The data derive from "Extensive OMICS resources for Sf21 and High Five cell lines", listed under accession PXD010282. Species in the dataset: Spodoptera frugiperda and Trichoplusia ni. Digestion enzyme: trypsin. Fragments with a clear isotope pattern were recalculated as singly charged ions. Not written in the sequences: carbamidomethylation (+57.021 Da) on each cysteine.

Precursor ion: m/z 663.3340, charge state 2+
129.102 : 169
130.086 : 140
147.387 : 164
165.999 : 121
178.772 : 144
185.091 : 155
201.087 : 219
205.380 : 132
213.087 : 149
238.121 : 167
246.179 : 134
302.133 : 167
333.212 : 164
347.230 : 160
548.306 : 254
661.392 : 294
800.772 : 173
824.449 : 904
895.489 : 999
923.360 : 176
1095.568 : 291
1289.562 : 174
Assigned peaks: y_8 (895.489), y_7 (824.449), y_6 (661.392), y_10 (1095.568), y_5 (548.306), int(AE) (201.087), y_1-H2O (129.102), b_3 (302.133), y_3 (333.212), b_2-H2O (213.087), y_1-NH3 (130.086), y_2 (246.179)
Candidates, best first: {"ETAEAYLNTSVK": "confident"}
Modifications: none | Formula: C57H92N14O22 | Precursor error: +1.8 ppm | Matched intensity: 71% | Backbone bonds with an ion: 8 of 11 | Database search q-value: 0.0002 | Precursor neutral mass: 1324.653 Da | Order not fixed by the main ion series: E1-T2, N8-T9, V11-K12